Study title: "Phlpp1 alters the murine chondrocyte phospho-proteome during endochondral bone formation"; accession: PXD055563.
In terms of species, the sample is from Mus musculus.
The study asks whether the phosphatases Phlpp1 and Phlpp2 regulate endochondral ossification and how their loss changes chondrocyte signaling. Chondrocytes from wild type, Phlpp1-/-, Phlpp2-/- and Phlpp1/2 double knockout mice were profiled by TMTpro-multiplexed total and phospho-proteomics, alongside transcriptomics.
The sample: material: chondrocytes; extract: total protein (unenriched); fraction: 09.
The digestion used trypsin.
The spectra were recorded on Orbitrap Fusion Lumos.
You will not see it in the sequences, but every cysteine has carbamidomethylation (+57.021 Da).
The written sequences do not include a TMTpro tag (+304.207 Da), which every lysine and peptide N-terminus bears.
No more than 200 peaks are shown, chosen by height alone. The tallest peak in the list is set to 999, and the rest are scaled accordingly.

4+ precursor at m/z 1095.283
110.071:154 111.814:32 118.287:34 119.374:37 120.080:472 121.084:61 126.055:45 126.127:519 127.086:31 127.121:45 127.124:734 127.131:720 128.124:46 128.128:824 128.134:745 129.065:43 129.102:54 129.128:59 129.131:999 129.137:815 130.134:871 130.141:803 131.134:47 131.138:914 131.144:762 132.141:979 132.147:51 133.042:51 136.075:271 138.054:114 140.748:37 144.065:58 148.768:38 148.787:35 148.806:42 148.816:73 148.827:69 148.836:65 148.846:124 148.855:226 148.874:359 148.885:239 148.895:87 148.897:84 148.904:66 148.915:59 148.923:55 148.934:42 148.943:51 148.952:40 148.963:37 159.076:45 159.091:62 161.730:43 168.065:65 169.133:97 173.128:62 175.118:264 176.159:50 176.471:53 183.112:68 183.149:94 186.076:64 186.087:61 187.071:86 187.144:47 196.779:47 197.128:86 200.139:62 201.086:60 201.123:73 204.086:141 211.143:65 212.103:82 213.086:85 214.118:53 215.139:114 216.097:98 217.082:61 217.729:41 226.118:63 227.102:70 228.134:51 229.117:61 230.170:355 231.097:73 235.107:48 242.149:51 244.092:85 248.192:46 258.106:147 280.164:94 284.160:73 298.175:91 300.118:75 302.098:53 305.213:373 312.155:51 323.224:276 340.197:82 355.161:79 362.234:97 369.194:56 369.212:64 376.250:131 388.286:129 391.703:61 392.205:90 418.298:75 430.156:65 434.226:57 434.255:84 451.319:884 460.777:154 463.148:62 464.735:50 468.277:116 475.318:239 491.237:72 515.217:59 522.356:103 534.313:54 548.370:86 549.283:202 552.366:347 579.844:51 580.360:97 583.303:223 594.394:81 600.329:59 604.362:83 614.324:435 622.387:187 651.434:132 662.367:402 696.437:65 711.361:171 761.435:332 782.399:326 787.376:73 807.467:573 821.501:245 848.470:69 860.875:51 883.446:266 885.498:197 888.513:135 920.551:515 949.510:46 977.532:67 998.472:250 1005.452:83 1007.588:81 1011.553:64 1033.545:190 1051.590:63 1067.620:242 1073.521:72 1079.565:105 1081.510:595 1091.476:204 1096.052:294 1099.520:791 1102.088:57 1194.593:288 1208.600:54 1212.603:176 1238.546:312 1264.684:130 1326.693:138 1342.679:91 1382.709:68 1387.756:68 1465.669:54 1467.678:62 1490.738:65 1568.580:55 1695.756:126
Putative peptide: GLFGQLFCDFGEEMVLTDSNGEQPLSAM[Oxidation]VSM[Oxidation]VTK (more likely than not); alternatively GLFGQLFCDFGEEM[Oxidation]VLTDSNGEQPLSAMVSM[Oxidation]VTK (less likely)
The doubt is over which residue is modified.
Precursor neutral mass: 4377.103 Da
What each peak is (top candidate): 129.131 (reporter ion); 132.141 (reporter ion); 131.138 (reporter ion); 451.319 (y1); 130.134 (reporter ion); 128.128 (reporter ion); 129.137 (reporter ion); 130.141 (reporter ion); 131.144 (reporter ion); 128.134 (reporter ion); 127.124 (reporter ion); 127.131 (reporter ion); 807.467 (b5); 126.127 (reporter ion); 920.551 (b6); 120.080 (F immonium); 305.213 (tag ion); 552.366 (y2); 821.501 (y5-CH4SO); 1067.620 (b7); 475.318 (b2); 885.498 (y5); 622.387 (b3); 651.434 (y3); 362.234 (b1); 280.164 (PLS-H2O internal); 298.175 (PLS internal); 1342.679 (b9); 594.394 (a3); 355.161 (EQP internal); 369.212 (PLSA internal); 121.084 (F immonium isotope); 129.128 (reporter ion); 132.147 (reporter ion); 133.042 (C(cam) immonium); 131.134 (reporter ion); 128.124 (reporter ion); 127.121 (reporter ion)